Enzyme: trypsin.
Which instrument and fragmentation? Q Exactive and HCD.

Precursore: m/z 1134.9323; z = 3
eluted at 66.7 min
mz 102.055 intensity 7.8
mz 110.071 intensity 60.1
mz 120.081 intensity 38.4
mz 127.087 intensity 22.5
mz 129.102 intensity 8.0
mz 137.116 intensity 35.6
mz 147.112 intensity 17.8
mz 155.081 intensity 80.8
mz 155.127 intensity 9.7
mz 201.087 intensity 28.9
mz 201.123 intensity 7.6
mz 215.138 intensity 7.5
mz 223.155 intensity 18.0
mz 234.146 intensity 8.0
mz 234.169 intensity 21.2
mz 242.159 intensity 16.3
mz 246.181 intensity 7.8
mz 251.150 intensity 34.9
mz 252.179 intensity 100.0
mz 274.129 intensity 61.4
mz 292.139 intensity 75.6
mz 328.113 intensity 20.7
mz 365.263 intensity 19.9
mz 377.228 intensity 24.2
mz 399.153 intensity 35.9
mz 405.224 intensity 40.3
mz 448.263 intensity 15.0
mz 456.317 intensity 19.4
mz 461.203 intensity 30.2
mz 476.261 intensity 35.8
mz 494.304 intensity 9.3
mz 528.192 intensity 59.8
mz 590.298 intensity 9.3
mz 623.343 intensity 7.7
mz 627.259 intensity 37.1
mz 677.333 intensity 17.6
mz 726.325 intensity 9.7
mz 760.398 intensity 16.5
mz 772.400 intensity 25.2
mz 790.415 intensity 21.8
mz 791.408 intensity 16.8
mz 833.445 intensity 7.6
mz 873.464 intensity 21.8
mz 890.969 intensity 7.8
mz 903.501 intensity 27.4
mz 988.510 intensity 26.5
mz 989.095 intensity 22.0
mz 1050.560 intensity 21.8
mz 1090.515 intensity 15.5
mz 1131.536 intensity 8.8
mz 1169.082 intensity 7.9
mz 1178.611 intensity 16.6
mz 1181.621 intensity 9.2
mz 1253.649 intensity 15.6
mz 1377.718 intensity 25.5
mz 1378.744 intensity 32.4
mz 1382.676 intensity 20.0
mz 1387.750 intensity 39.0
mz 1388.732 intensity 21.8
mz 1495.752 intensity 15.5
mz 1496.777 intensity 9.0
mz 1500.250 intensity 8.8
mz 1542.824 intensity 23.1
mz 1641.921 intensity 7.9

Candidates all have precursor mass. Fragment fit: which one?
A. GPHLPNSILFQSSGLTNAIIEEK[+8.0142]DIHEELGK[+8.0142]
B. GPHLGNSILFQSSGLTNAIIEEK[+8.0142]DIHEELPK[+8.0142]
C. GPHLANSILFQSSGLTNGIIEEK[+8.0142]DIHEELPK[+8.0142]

Option C: GPHLANSILFQSSGLTNGIIEEK[+8.0142]DIHEELPK[+8.0142]. b and y ions matched: 5 for A, 11 for B and 19 for C.

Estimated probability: 99%
Fragment ions: 252.179: y2, 155.081: b2, 292.139: b3, 274.129: b3-H2O, 110.071: imm. H, 405.224: b4, 120.081: imm. F, 476.261: b5, 137.116: y1-H2O, 251.150: int. HL, 903.501: b9, 988.510: y8, 772.400: b8-H2O, 377.228: a4, 127.087: a2, 1050.560: b10, 790.415: b8, 234.169: y2-H2O, 365.263: y3, 223.155: int. HL-CO, 677.333: b7, 1178.611: b11, 760.398: y6, 1253.649: y10, 448.263: a5, 155.127: y1, 590.298: b6, 494.304: y4, 102.055: imm. E, 623.343: y5, 201.123: int. SI, 833.445: y14++, 215.138: int. LT